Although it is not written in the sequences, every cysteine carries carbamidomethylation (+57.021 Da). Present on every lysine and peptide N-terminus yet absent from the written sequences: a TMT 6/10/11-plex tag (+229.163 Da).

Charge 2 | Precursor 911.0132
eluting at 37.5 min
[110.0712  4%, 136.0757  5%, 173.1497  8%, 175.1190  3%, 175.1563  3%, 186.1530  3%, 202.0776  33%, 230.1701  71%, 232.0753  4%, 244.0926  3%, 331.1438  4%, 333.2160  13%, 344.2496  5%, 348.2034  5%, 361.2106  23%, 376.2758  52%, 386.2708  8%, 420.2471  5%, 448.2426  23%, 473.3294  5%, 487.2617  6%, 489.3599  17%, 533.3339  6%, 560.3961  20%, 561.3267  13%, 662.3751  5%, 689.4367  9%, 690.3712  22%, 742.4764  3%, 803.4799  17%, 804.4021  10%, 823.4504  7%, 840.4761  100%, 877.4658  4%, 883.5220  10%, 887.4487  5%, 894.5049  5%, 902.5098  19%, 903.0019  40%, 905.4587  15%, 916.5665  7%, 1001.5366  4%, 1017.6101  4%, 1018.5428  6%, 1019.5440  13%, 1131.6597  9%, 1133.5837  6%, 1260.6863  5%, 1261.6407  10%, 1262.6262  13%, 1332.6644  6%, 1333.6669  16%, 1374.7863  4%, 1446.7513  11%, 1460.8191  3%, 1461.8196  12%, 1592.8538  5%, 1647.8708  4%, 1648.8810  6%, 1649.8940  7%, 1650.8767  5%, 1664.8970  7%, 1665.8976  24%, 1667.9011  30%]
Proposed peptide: MSLENTINEAIK (99%)
Mods: only the fixed ones | Formula: C73[13C]8H139N17[15N]2O25S | Error: -0.0 ppm | Matched intensity: 44% | Measured neutral mass: 1820.012 Da
Fragment annotation: 230.1701 -> tag ion; 376.2758 -> y1; 361.2106 -> b1; 448.2426 -> b2; 690.3712 -> b4; 560.3961 -> y3; 489.3599 -> y2; 803.4799 -> y5; 905.4587 -> b6; 561.3267 -> b3; 333.2160 -> a1; 1261.6407 -> b9; 689.4367 -> y4; 1131.6597 -> y8; 916.5665 -> y6; 533.3339 -> a3; 1332.6644 -> b10; 1018.5428 -> b7; 420.2471 -> a2; 662.3751 -> a4; 887.4487 -> b6-H2O; 1017.6101 -> y7; 877.4658 -> a6; 1460.8191 -> y11

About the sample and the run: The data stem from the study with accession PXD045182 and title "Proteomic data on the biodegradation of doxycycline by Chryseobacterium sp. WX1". Source species: Chryseobacterium sp. P567. Protease for the digest: trypsin. The measurements used Orbitrap Exploris 480 as the mass spectrometer and HCD for fragmentation.